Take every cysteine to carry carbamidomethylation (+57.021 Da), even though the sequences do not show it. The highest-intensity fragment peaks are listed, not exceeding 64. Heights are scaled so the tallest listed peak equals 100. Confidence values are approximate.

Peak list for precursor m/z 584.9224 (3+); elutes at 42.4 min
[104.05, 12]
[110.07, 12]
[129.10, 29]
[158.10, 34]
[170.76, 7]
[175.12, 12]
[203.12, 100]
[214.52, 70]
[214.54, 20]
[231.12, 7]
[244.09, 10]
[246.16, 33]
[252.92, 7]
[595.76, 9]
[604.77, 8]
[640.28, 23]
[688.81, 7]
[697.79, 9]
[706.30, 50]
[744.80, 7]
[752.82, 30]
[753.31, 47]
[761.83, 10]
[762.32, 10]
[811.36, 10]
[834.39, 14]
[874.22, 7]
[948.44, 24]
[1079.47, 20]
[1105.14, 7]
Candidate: MVQDAEMNKSEDEAR (very high, 99%)
PTMs: none
Molecular formula: C68H113N21O29S2
Monoisotopic mass: 1751.7454 Da
Error: -0.0 ppm
Explained intensity: 68%
Bond coverage: 11 of 14
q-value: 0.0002
Observed mass: 1751.745 Da
Residues the ladder does not order: S10-E13
Labelled peaks: 175.12 (y1), 246.16 (y2), 706.30 (y6), 834.39 (y7), 948.44 (y8), 1079.47 (y9), 604.77 (y10^2), 640.28 (y11^2), 697.79 (y12^2), 761.83 (y13^2), 811.36 (y14^2), 231.12 (b2), 595.76 (y10-H2O^2), 752.82 (y13-H2O^2), 753.31 (y13-NH3^2), 203.12 (a2), 244.09 (QD internal), 104.05 (imm. M), 762.32 (y13^2 13C)

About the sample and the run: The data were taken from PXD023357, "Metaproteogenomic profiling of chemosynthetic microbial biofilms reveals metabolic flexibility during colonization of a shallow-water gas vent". Sample conditions: organism: microbial mat metagenome (Epsilon- and Gammaproteobacteria); material: filamentous microbial biofilm; setting: shallow-water marine gas vent, about 3 m depth; extract: total protein, Laemmli buffer and urea, in-gel trypsin digest; method: label-free nanoLC-MS/MS, C18, Q Exactive HF, data-dependent acquisition. Cleavage enzyme: trypsin.